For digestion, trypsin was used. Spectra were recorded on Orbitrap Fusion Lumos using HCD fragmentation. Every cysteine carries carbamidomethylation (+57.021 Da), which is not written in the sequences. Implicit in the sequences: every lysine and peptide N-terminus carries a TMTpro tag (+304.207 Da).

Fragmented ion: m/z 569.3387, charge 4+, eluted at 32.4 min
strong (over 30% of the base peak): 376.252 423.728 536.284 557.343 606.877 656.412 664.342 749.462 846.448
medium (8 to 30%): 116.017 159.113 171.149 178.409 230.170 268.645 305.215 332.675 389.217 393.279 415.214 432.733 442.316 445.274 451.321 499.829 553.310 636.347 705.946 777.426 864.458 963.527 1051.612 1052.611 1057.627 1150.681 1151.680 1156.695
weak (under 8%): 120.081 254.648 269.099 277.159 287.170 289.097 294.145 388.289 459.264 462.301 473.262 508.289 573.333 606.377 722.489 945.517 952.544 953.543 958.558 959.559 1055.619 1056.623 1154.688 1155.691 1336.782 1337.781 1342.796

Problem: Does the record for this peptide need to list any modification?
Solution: No modifications to list.

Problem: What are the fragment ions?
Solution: 451.32 is y1+ +K, 442.32 is y2++ +K, 499.83 is y3++ +D, 557.34 is y4++ +D, 606.88 is y5++ +V, 656.41 is y6++ +V, 705.95 is y7++ +V, 749.46 is y8++ +S, 376.25 is b1+ +A, 536.28 is b2+ +C, 664.34 is b3+ +Q, 777.43 is b4+ +L, 864.46 is b5+ +S, 963.53 is b6+ +V, 846.45 is b5-H2O+, 945.52 is b6-H2O+, 508.29 is a2+, 636.35 is a3+, 289.10 is internal CQ, 305.22 is tag ion

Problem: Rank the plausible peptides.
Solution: ACQLSVVVDDKK
Reliability: 99%

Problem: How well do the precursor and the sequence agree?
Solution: Error +1.0 ppm vs. calculated m/z 569.3381.

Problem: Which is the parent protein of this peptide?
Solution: DNA (cytosine-5)-methyltransferase 1 (DNMT1, P26358), residues 1338 to 1349.